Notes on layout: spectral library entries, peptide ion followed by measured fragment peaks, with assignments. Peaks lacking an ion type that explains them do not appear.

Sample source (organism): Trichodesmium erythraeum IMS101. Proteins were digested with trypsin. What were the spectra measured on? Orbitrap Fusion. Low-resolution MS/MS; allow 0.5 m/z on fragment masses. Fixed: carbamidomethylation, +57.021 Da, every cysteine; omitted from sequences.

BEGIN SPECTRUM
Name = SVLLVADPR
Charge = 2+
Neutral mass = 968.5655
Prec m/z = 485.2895
#peak_mz|relative abundance|Annotation
159.06|26|a2
175.07|14|y1
187.08|18|b2
255.07|6|y2-NH3
272.08|100|y2 or a3
282.14|4|b3-H2O
300.10|13|b3
458.08|6|y4
557.20|15|y5
558.20|4|y5 13C
766.37|8|y7-NH3
783.41|9|y7
784.36|4|y7 13C
END SPECTRUM
Estimated confidence: confident

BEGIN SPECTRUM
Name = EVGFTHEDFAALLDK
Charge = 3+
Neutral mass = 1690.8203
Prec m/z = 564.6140
#peak_mz|relative abundance|Annotation
129.12|26|y1-H2O
147.08|43|y1
201.09|100|a2
211.12|34|b2-H2O
262.11|91|y2
375.16|84|y3
488.24|48|y4
532.14|29|b9++
559.25|91|y5
560.26|29|y5 13C
579.65|50|y10++
630.71|31|y11++
723.26|24|y13-H2O++
732.22|52|y13++
777.31|22|y7
892.44|23|y8
1021.39|52|y9
END SPECTRUM
Estimated confidence: confident

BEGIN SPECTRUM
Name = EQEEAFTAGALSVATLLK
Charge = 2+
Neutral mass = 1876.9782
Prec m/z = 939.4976
#peak_mz|relative abundance|Annotation
239.96|100|b2-H2O
243.06|20|y2-NH3
369.05|56|b3-H2O
373.15|20|y3
387.09|31|b3
474.25|36|y4
498.08|51|b4-H2O
545.31|34|y5
569.18|34|b5-H2O
587.22|44|b5
644.27|20|y6
716.17|22|b6-H2O
731.35|40|y7
732.32|19|y7 13C
844.44|37|y8
972.51|65|y10
973.45|22|y10 13C
1043.54|47|y11
1044.51|30|y11 13C
1144.53|51|y12
1145.62|23|y12 13C
1291.62|34|y13
1292.53|20|y13 13C
1362.67|23|y14
END SPECTRUM
Estimated confidence: confident

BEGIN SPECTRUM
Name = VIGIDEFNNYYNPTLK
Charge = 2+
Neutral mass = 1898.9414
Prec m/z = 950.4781
#peak_mz|relative abundance|Annotation
135.97|12|immonium Y
185.10|59|a2
213.00|17|b2
260.16|13|y2
270.08|54|b3
361.15|14|y3
440.17|18|y4-H2O
458.17|100|y4
459.17|19|y4 13C
564.20|12|y9++
572.30|35|y5
627.19|43|b6
628.26|12|b6 13C
735.33|36|y6
736.23|17|y6 13C
898.39|26|y7
942.34|35|prec-NH3++
1012.38|14|y8
1126.47|34|y9
1127.35|20|y9 13C
END SPECTRUM
Estimated confidence: confident